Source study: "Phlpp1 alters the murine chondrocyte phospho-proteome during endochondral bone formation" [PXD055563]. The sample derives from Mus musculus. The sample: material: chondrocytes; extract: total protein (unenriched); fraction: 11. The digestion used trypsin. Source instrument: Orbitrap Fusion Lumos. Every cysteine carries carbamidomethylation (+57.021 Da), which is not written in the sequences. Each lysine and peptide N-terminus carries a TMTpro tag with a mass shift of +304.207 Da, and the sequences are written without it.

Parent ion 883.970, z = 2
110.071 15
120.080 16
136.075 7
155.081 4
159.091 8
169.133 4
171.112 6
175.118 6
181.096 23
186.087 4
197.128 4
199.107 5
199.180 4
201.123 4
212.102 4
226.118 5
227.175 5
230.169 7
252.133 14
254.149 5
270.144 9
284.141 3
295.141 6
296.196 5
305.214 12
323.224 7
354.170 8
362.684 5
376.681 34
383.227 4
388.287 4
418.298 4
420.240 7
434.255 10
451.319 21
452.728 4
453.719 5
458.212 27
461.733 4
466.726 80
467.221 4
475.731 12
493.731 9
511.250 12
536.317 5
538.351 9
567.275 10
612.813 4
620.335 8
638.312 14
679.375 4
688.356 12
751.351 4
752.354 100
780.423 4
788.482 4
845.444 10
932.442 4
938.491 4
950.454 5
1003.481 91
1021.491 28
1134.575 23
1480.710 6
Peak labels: 752.354 is b4, 1003.481 is b7-18, 1021.491 is b7, 1134.575 is b8, 638.312 is b3, 252.133 is int. PTA-18, 305.214 is tag ion, 688.356 is b4-64, 567.275 is b2, 270.144 is int. PTA, 420.240 is b1, 950.454 is b6, 932.442 is b6-18, 383.227 is int. PTAL
Proposed peptide: DM(ox)ANPTALLLSAVM
Certainty: 0.99
Not ruled out: nothing close
Calculated monoisotopic mass: 1765.9279 Da
From protein: Isocitrate dehydrogenase [NAD] subunit alpha, mitochondrial (Idh3a, Q9D6R2)
Protein positions: 300-313
Organism: Mus musculus